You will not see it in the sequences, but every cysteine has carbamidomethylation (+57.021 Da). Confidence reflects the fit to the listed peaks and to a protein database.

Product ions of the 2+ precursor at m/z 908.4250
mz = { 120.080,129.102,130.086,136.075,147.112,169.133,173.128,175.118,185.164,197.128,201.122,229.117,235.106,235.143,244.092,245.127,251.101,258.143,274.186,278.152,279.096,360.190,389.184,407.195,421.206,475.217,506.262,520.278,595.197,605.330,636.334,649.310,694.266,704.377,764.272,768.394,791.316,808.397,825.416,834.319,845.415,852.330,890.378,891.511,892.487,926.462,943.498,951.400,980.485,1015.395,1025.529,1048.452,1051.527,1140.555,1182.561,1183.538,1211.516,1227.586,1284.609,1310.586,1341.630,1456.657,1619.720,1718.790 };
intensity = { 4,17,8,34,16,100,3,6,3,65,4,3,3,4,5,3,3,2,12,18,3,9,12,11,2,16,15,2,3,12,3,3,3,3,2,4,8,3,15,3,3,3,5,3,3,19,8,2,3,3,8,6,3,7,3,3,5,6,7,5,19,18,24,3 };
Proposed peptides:
* PVYDGGSDVTGYVVEMK (secure, 99%)
Mods: none | Molecular formula: C80H122N18O28S | Monoisotopic mass: 1814.8397 Da | Error: -2.3 ppm | Matched intensity: 84% | Source protein: Titin (Ttn, A2ASS6) | Protein positions: 28979-28995 | Precursor neutral mass: 1814.835 Da
Annotation: 147.112 -> y1+ | 278.152 -> y2+ | 407.195 -> y3+ | 506.262 -> y4+ | 605.330 -> y5+ | 768.394 -> y6+ | 825.416 -> y7+ | 926.462 -> y8+ | 1025.529 -> y9+ | 1140.555 -> y10+ | 1227.586 -> y11+ | 1284.609 -> y12+ | 1341.630 -> y13+ | 1456.657 -> y14+ | 1619.720 -> y15+ | 1718.790 -> y16+ | 197.128 -> b2+ | 360.190 -> b3+ | 475.217 -> b4+ | 791.316 -> b8+ | 890.378 -> b9+ | 1048.452 -> b11+ | 1211.516 -> b12+ | 1310.586 -> b13+ | 129.102 -> y1-H2O+ | 130.086 -> y1-NH3+ | 389.184 -> y3-H2O+ | 169.133 -> a2+ | 173.128 -> VT-CO internal | 201.122 -> VT internal | 229.117 -> VE internal | 251.101 -> YD-CO internal | 258.143 -> VTG internal | 279.096 -> YD internal | 421.206 -> VTGY internal | 136.075 -> Imm-Y

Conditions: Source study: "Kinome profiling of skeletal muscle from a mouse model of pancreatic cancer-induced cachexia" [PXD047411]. The biological source of the sample is Mus musculus. Protease for the digest: trypsin. Measured on Q Exactive HF (HCD).